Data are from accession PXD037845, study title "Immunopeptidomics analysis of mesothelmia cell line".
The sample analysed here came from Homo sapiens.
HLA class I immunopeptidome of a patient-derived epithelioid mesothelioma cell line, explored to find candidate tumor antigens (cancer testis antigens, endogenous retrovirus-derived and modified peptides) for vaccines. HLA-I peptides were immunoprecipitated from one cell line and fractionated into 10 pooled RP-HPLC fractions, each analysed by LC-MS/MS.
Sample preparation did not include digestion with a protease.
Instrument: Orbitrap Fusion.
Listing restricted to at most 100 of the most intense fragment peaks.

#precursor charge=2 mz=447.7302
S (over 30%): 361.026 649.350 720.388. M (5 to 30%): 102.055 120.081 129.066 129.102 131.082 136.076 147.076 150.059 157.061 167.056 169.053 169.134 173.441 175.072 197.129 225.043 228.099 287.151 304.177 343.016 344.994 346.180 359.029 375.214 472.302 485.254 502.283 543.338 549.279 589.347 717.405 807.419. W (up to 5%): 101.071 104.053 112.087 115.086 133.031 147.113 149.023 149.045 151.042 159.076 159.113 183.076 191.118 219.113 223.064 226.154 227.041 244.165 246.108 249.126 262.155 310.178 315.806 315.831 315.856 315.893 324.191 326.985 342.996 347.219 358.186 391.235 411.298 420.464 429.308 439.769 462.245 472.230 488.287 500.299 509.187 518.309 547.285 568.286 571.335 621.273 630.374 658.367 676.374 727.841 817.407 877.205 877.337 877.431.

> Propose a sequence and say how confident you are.
SSAFRPVM
Chance of being right: 0.99

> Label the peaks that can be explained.
104.053 -> imm. M | 112.087 -> imm. R-NH3 | 120.081 -> imm. F | 147.076 -> a2 | 150.059 -> y1 | 157.061 -> b2-H2O | 175.072 -> b2 | 228.099 -> b3-H2O | 246.108 -> b3 | 249.126 -> y2 | 346.180 -> y3 | 375.214 -> internal AFR | 462.245 -> internal SAFR | 485.254 -> y4-NH3 | 500.299 -> internal FRPV | 502.283 -> y4 | 549.279 -> b5 | 649.350 -> y5 | 720.388 -> y6 | 807.419 -> y7

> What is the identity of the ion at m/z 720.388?
The signal at m/z 720.388 corresponds to y6, namely the last 6 residues (AFRPVM), charge 1+.